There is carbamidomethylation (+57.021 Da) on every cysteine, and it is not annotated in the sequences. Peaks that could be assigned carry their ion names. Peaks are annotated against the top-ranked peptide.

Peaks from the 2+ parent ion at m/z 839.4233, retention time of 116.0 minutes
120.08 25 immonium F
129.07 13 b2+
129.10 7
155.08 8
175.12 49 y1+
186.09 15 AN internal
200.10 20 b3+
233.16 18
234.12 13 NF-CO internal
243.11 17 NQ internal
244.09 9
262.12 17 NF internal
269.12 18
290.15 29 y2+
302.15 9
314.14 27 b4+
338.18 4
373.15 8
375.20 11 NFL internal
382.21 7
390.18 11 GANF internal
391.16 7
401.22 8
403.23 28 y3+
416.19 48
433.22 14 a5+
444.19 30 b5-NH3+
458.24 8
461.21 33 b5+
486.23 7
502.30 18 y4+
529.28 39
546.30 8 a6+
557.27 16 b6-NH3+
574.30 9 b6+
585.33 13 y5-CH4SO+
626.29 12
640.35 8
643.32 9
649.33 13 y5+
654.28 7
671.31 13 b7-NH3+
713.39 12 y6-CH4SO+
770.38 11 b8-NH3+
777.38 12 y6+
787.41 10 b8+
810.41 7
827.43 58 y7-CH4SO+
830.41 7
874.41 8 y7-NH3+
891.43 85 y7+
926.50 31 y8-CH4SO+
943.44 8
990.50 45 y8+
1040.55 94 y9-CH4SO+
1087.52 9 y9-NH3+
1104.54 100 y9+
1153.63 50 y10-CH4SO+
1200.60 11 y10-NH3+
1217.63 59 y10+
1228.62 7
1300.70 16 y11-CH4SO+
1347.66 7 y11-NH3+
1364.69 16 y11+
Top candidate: AGANFLNVNQM(ox)VIDR (confidence 99%)
Modified residues: oxidation on M11 | Calculated monoisotopic mass: 1676.8304 Da | Precursor mass error: +1.0 ppm | Intensity explained: 80% | Bond coverage: 13 of 14 | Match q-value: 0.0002 | Neutral mass: 1676.832 Da | Residues the ladder does not order: A1-G2

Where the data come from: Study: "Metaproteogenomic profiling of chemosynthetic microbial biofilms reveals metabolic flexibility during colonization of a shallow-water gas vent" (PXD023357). Recorded for this sample: organism: microbial mat metagenome (Epsilon- and Gammaproteobacteria); material: filamentous microbial biofilm; setting: shallow-water marine gas vent, about 3 m depth; extract: total protein, Laemmli buffer and urea, in-gel trypsin digest; method: label-free nanoLC-MS/MS, C18, Q Exactive HF, data-dependent acquisition. The proteins had been digested by trypsin.